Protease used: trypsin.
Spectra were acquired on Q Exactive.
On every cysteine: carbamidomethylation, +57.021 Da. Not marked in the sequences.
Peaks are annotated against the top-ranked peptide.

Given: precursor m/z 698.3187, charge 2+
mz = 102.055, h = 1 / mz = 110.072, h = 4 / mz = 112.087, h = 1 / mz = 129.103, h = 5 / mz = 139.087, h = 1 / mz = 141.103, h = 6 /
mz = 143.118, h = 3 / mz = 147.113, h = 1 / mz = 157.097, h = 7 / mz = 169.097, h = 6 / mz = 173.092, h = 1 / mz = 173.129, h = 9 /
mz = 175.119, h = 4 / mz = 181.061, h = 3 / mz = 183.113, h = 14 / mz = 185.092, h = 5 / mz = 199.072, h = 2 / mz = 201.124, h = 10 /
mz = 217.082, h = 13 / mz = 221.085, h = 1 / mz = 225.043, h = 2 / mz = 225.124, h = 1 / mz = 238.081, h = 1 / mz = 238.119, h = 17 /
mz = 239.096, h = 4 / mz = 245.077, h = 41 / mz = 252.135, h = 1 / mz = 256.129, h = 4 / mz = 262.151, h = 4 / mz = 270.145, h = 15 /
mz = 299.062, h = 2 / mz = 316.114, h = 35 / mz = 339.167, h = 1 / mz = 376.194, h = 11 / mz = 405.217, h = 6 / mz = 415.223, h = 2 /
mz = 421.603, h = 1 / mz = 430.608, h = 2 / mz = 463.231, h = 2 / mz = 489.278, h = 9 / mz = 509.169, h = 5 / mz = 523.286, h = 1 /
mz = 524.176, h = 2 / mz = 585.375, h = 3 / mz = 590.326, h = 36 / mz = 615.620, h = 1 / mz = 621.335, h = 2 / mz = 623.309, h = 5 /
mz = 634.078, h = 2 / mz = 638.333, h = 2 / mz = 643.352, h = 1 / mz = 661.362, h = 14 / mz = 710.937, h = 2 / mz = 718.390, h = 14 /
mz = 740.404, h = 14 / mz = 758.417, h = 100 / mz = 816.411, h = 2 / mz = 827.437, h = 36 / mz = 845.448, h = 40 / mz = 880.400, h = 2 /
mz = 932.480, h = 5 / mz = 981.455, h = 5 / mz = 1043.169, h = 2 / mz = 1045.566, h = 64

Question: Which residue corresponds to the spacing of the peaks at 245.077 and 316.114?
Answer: Measured gap 71.037 versus residue mass 71.037: a match to alanine (A).

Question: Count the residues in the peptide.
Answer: 12 residues.

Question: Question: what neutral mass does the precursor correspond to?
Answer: 1394.623 Da, where the mass equals 2 times (m/z − 1.00728).

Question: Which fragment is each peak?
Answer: 147.113 [y1+ +K], 623.309 [y5+], 981.455 [y8+ +TEQ], 245.077 [b2+ +DE], 316.114 [b3+ +A], 129.103 [y1-H2O+], 816.411 [y7-CH4SO+], 217.082 [a2+], 102.055 [immonium E]

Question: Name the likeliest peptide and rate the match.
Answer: DEAVTEQSEM[+15.9949]LK (high, 95%)